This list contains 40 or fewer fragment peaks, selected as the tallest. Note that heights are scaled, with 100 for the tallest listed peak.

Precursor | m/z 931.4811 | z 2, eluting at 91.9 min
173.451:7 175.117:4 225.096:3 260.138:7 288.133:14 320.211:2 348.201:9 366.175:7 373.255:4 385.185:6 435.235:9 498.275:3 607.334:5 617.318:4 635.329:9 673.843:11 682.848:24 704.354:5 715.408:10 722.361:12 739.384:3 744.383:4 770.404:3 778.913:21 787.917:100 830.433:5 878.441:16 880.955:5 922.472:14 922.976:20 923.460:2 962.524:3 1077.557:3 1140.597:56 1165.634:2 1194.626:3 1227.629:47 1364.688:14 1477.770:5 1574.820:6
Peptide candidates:
1. TWPLHSPNVDNVEVVR, 99%
PTMs: none; Chemical formula: C83H128N24O25; Precursor error: -0.3 ppm; Explained intensity: 89%; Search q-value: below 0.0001; Order not shown by the fragments: P7-V9, N11-E13
Annotated peaks:
* 175.117 = y1
* 225.096 = int(HS)
* 260.138 = a2
* 288.133 = b2
* 348.201 = int(PLH)
* 373.255 = y3
* 385.185 = b3
* 435.235 = int(PLHS)
* 498.275 = b4
* 607.334 = a5
* 617.318 = b5-18
* 635.329 = b5
* 673.843 = y12-18^2
* 682.848 = y12^2
* 704.354 = b6-18
* 715.408 = y6
* 722.361 = b6
* 739.384 = y13^2
* 778.913 = y14-18^2
* 787.917 = y14^2
* 830.433 = y7
* 880.955 = y15^2
* 922.472 = p-18^2
* 922.976 = p-18^2 M+1
* 1140.597 = y10
* 1227.629 = y11
* 1364.688 = y12
* 1477.770 = y13
* 1574.820 = y14

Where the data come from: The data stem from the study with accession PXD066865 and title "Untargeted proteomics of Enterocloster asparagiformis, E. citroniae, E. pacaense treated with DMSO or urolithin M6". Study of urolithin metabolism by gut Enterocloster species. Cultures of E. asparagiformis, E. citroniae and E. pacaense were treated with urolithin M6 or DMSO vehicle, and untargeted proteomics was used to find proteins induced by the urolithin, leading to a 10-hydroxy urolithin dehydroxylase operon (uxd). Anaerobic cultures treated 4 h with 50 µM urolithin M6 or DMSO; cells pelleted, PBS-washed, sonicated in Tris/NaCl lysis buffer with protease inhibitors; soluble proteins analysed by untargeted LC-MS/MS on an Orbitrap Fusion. Sample conditions: material: cell lysate; treatment: vehicle (DMSO); time: 4 h. Digestion of the proteins employed trypsin. Recorded on Orbitrap Fusion.